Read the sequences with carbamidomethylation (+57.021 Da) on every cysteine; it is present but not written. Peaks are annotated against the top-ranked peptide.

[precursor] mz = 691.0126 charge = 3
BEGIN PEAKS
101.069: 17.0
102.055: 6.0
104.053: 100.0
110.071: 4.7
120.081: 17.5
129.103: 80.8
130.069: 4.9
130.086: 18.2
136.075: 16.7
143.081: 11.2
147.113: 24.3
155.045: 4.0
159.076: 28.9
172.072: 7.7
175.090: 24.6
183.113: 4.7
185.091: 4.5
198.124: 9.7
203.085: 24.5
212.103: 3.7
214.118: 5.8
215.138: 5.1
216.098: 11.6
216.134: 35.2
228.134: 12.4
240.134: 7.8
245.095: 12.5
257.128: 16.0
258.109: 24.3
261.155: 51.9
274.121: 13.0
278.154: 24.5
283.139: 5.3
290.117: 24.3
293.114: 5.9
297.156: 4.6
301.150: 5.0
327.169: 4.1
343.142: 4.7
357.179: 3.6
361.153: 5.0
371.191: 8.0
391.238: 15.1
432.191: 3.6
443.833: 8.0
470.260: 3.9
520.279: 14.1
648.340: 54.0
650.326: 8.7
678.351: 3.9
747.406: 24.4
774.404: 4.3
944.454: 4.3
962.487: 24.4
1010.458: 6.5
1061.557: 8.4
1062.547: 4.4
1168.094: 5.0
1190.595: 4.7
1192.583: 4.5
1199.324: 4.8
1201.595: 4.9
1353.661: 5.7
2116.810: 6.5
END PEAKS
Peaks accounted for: 104.053 (immonium M), 129.103 (y1-H2O), 648.340 (y6), 216.134 (internal SK), 159.076 (b2), 175.090 (internal AM-CO), 203.085 (internal AM), 278.154 (y2), 747.406 (y7), 962.487 (y9), 258.109 (internal GAE), 147.113 (y1), 290.117 (b3), 130.086 (y1-NH3), 101.069 (immonium Q), 136.075 (immonium Y), 391.238 (y3), 520.279 (y4), 274.121 (internal AMA), 228.134 (internal QV), 216.098 (internal SQ), 143.081 (internal AA), 198.124 (internal SK-H2O), 1061.557 (y10), 371.191 (internal GAEI), 1010.458 (b10), 102.055 (immonium E), 293.114 (internal YE), 214.118 (internal AAA), 1353.661 (y12), 361.153 (b4), 301.150 (internal AAAS), 343.142 (b4-H2O), 1190.595 (y11), 432.191 (b5), 357.179 (internal VGAE)
Peptide candidates:
1. SAMAAASKYEVSQVGAEIMK [0.99]
Theoretical neutral mass: 2070.0126 Da
Explained intensity: 76%
Cleavages seen: 14 of 19
Residues whose order the peaks leave open: S1-A2, A6-K8, S12-Q13, G15-A16

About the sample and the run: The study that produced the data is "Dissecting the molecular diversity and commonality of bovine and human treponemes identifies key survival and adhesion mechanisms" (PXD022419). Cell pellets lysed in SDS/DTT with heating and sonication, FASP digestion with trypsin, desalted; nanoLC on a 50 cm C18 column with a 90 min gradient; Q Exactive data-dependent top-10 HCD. Sample conditions: material: cell pellet. The enzyme used for digestion was trypsin. These spectra were measured on Q Exactive.